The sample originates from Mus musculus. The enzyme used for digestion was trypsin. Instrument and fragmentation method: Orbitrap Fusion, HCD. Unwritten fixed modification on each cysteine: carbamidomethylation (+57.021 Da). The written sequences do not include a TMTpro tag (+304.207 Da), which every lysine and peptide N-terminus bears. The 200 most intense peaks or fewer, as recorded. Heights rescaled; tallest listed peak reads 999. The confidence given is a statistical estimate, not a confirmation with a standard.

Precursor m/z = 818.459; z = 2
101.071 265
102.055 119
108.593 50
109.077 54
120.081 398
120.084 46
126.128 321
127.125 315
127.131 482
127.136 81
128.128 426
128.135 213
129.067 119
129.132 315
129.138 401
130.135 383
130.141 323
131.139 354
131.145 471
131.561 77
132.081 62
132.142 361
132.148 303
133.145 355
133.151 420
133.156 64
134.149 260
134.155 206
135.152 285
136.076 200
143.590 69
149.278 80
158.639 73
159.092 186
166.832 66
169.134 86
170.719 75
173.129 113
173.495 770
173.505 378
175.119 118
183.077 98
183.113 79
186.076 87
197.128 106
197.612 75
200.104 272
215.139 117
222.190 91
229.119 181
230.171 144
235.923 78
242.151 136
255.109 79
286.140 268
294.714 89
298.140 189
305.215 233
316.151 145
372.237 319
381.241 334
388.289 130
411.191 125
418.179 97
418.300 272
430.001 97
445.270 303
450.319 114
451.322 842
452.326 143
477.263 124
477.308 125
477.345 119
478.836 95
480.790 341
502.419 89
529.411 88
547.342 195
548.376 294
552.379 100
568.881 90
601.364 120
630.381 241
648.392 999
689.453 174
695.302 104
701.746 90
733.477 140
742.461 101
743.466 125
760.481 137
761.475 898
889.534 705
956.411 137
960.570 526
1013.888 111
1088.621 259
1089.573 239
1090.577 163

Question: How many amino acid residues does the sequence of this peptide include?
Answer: 12 residues long.

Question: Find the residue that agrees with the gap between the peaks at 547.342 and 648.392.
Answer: Difference 101.050, in line with threonine (T) (residue mass 101.048).

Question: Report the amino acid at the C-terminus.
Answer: Threonine (T)

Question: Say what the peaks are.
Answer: 101.071: imm Q | 102.055: y1-H2O | 126.128: reporter | 127.125: reporter | 127.131: reporter | 127.136: reporter | 128.128: reporter | 128.135: reporter | 129.132: reporter | 129.138: reporter | 130.135: reporter | 130.141: reporter | 131.139: reporter | 131.145: reporter | 132.142: reporter | 132.148: reporter | 133.145: reporter | 133.151: reporter | 133.156: reporter | 134.149: reporter | 134.155: reporter | 135.152: reporter | 215.139: y2-H2O | 298.140: int LDS-H2O | 305.215: whole tag | 316.151: int LDS | 418.300: b1 | 547.342: b2 | 630.381: b3-H2O | 648.392: b3 | 733.477: a4 | 743.466: b4-H2O | 761.475: b4 | 889.534: b5 | 960.570: b6 | 1088.621: b7 | 1089.573: y10 | 1090.577: y10 M+1

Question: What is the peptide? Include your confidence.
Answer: LETIQAQLDSLT
Confidence: 0.99

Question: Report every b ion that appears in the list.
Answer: b1, b2, b3, b4, b5, b6 and b7.

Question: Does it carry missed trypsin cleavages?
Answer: Zero missed sites.

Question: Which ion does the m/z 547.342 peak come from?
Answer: The peak at m/z 547.342 is b2: the first 2 residues (LE), charge 1+.

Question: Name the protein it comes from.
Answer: COMM domain-containing protein 10 (Commd10, Q8JZY2), residues 191 to 202.